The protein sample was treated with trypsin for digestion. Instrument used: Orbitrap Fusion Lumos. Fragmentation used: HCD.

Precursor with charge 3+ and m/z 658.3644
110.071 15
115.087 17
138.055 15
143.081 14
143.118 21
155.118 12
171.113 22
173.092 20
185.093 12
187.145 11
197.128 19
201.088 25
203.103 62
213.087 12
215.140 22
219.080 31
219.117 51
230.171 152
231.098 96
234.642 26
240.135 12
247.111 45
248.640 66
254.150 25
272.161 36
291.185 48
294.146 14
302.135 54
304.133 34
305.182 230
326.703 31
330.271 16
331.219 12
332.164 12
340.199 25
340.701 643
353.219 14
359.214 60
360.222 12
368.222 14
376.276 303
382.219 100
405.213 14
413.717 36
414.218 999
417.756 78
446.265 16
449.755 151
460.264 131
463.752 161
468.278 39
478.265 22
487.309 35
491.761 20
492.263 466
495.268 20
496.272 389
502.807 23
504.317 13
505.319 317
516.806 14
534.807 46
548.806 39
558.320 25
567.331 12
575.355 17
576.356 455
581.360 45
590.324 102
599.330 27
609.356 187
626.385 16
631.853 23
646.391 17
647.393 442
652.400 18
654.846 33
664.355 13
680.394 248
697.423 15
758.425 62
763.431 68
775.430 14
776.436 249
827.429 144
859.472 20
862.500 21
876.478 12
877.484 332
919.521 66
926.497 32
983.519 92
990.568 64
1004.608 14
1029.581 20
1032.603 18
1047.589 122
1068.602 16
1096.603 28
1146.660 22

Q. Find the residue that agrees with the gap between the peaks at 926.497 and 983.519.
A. The difference is 57.022, which corresponds to glycine (G), residue mass 57.021.

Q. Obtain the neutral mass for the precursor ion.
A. 1972.071 Da, calculated as (m/z − 1.00728) × 3.

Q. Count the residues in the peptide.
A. 14 residues.

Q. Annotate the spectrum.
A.
| m/z | ion |
|---|---|
| 110.071 | immonium H |
| 115.087 | internal AA-CO |
| 143.081 | internal AA |
| 143.118 | internal GL-CO |
| 171.113 | internal GL |
| 173.092 | internal EA-CO |
| 187.145 | internal LT-CO |
| 197.128 | internal LT-H2O |
| 201.088 | internal EA |
| 203.103 | internal TE-CO |
| 213.087 | internal TE-H2O |
| 215.140 | internal LT |
| 219.080 | internal AM[Oxidation] |
| 219.117 | internal M[Oxidation]V-CO |
| 230.171 | cleaved tag |
| 231.098 | internal TE |
| 247.111 | internal M[Oxidation]V |
| 248.640 | b2++ |
| 254.150 | internal GLT-H2O |
| 272.161 | internal GLT |
| 302.135 | internal TEA |
| 304.133 | internal M[Oxidation]VG |
| 305.182 | b3++ |
| 331.219 | a1 |
| 332.164 | internal LAM[Oxidation] |
| 340.701 | b4++ |
| 359.214 | b1 |
| 360.222 | b1 isotope |
| 376.276 | y1 |
| 405.213 | b5-H2O++ |
| 414.218 | b5++ |
| 463.752 | b6++ |
| 468.278 | a2 |
| 478.265 | b2-H2O |
| 487.309 | y2-H2O |
| 492.263 | b7++ |
| 496.272 | b2 |
| 505.319 | y2 |
| 548.806 | b8++ |
| 576.356 | y3 |
| 581.360 | a3 |
| 590.324 | b9-H2O++ |
| 599.330 | b9++ |
| 609.356 | b3 |
| 647.393 | y4 |
| 652.400 | a4 |
| 654.846 | b10-H2O++ |
| 680.394 | b4 |
| 758.425 | y5-H2O |
| 763.431 | b5-CH4SO |
| 776.436 | y5 |
| 827.429 | b5 |
| 859.472 | y6-H2O |
| 862.500 | b6-CH4SO |
| 877.484 | y6 |
| 919.521 | b7-CH4SO |
| 926.497 | b6 |
| 983.519 | b7 |
| 990.568 | y7 |
| 1029.581 | y8-H2O |
| 1032.603 | b8-CH4SO |
| 1047.589 | y8 |
| 1068.602 | a8 |
| 1096.603 | b8 |
| 1146.660 | y9 |

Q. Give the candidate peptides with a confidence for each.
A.
#1 [TMT6plex]-EHLAM[Oxidation]VGLTEAAEK[TMT6plex], high, 99%

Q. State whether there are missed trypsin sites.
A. Count: 0.

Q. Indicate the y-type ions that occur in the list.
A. y1, y2, y3, y4, y5, y6, y7, y8 and y9.

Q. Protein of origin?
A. Bicarbonate transport ATP-binding protein CmpD (cmpD, Q55108), residues 136 to 149.